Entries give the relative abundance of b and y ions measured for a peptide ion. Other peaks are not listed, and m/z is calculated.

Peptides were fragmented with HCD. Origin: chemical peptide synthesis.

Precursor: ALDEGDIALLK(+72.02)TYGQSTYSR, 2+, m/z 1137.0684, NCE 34
<peaks>
(175.119 m/z, 29) [y(1)]
(185.128 m/z, 18) [b(2)]
(262.151 m/z, 7) [y(2)]
(300.155 m/z, 27) [b(3)]
(425.214 m/z, 10) [y(3)]
(429.198 m/z, 8) [b(4)]
(486.219 m/z, 13) [b(5)]
(601.246 m/z, 28) [b(6)]
(613.294 m/z, 17) [y(5)]
(714.330 m/z, 11) [b(7)]
(785.368 m/z, 34) [b(8)]
(798.374 m/z, 49) [y(7)]
(898.452 m/z, 11) [b(9)]
(961.437 m/z, 38) [y(8)]
(1062.485 m/z, 82) [y(9)]
(1262.601 m/z, 100) [y(10)]
(1375.685 m/z, 68) [y(11)]
(1488.769 m/z, 50) [y(12)]
(1559.806 m/z, 51) [y(13)]
</peaks>

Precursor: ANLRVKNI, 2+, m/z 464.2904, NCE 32
<peaks>
(132.102 m/z, 13) [y(1)]
(186.087 m/z, 23) [b(2)]
(246.145 m/z, 23) [y(2)]
(299.171 m/z, 4) [b(3)]
(341.722 m/z, 6) [b(6)^2]
(371.750 m/z, 5) [y(6)^2]
(374.240 m/z, 4) [y(3)]
(398.743 m/z, 46) [b(7)^2]
(428.772 m/z, 10) [y(7)^2]
(455.272 m/z, 29) [b(4)]
(473.308 m/z, 2) [y(4)]
(554.341 m/z, 13) [b(5)]
(629.409 m/z, 18) [y(5)]
(682.436 m/z, 100) [b(6)]
(742.493 m/z, 24) [y(6)]
(796.479 m/z, 21) [b(7)]
(856.536 m/z, 9) [y(7)]
</peaks>

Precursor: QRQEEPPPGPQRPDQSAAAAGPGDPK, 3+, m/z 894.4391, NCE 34
<peaks>
(147.113 m/z, 12) [y(1)]
(244.166 m/z, 100) [y(2)]
(285.167 m/z, 3) [b(2)]
(336.159 m/z, 1) [b(5)^2]
(359.193 m/z, 1) [y(3)]
(384.685 m/z, 2) [b(6)^2]
(513.267 m/z, 4) [y(5)]
(542.268 m/z, 6) [b(4)]
(570.288 m/z, 6) [y(6)]
(641.325 m/z, 2) [y(7)]
(671.311 m/z, 23) [b(5)]
(700.855 m/z, 2) [b(12)^2]
(806.895 m/z, 23) [b(14)^2]
(860.424 m/z, 2) [y(18)^2]
(914.440 m/z, 1) [b(16)^2]
(949.959 m/z, 2) [b(17)^2]
(985.477 m/z, 4) [b(18)^2]
(1006.003 m/z, 4) [y(21)^2]
(1020.996 m/z, 4) [b(19)^2]
(1056.515 m/z, 4) [b(20)^2]
(1069.527 m/z, 1) [y(12)]
(1085.025 m/z, 7) [b(21)^2]
(1162.062 m/z, 2) [b(23)^2]
(1219.576 m/z, 64) [b(24)^2]
</peaks>